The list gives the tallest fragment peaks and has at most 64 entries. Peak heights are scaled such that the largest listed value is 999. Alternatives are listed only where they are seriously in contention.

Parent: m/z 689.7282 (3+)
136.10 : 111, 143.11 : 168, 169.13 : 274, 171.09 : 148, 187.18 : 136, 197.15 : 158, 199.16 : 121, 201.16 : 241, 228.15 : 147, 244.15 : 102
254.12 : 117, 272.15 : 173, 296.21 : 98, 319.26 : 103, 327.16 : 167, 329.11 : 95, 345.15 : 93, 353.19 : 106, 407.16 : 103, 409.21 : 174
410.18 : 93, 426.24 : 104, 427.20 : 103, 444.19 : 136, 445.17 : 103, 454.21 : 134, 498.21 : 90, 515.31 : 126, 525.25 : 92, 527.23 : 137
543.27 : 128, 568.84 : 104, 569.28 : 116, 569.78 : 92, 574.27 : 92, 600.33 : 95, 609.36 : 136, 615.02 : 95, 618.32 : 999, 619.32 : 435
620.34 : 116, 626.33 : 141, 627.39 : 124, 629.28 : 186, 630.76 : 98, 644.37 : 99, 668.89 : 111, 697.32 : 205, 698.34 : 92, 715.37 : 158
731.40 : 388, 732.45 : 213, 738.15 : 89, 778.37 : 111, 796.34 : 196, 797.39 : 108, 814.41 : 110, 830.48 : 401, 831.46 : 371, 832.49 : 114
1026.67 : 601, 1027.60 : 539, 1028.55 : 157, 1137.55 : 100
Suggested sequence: AVTVQDTVVQPVVLPTTTAK
Assignment confidence: probable
Modifications: none
Elemental formula: C92H159N23O30
Calculated monoisotopic mass: 2066.1623 Da
Precursor error: +0.2 ppm
Bond coverage: 9 of 19
Source protein: DUF3134 domain-containing protein (Tery_4590, Q10W08)
Taxon: Trichodesmium erythraeum
Neutral mass: 2066.163 Da
Fragment ions:
m/z 618.32: y6
m/z 1026.67: y10
m/z 830.48: y8
m/z 731.40: y7
m/z 732.45: y7 iso1
m/z 697.32: b7-H2O
m/z 272.15: b3
m/z 143.11: a2
m/z 715.37: b7
m/z 171.09: b2
m/z 254.12: b3-H2O
m/z 668.89: b13++
m/z 814.41: b8
m/z 353.19: b4-H2O
m/z 319.26: y3
m/z 244.15: a3
m/z 600.33: y6-H2O

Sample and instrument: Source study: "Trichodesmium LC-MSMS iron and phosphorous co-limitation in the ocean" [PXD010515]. Taxon: Trichodesmium erythraeum IMS101. Enzymatic digestion was performed using trypsin. Recorded on Orbitrap Fusion. Fragments were measured at unit resolution, so match them within 0.5 m/z.